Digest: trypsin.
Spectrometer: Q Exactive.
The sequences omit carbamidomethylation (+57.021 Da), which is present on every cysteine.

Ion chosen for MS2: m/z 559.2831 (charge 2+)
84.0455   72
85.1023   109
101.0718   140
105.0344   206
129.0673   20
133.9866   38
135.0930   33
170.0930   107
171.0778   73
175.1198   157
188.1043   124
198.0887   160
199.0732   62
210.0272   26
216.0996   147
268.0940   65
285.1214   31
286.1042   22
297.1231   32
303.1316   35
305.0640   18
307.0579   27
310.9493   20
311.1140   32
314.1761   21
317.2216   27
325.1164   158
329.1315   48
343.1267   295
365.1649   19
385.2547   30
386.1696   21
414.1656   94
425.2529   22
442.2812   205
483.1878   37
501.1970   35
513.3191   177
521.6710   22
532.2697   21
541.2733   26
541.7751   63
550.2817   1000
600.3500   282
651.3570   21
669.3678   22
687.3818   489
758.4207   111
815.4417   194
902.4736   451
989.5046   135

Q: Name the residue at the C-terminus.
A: Arginine (R)

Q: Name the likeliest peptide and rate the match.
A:
1. QSSGASSAGPIR [99%]

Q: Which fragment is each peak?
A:
175.1198 → y1 +R
385.2547 → y3 +PI
442.2812 → y4 +G
513.3191 → y5 +A
600.3500 → y6 +S
687.3818 → y7 +S
758.4207 → y8 +A
815.4417 → y9 +G
902.4736 → y10 +S
989.5046 → y11 +S
216.0996 → b2 +QS
303.1316 → b3 +S
425.2529 → y4-NH3
669.3678 → y7-H2O
198.0887 → b2-H2O
199.0732 → b2-NH3
285.1214 → b3-H2O
286.1042 → b3-NH3
343.1267 → b4-NH3
414.1656 → b5-NH3
501.1970 → b6-NH3
101.0718 → a1
188.1043 → a2
550.2817 → prec-H2O++
129.0673 → internal GA
84.0455 → imm(Q-NH3)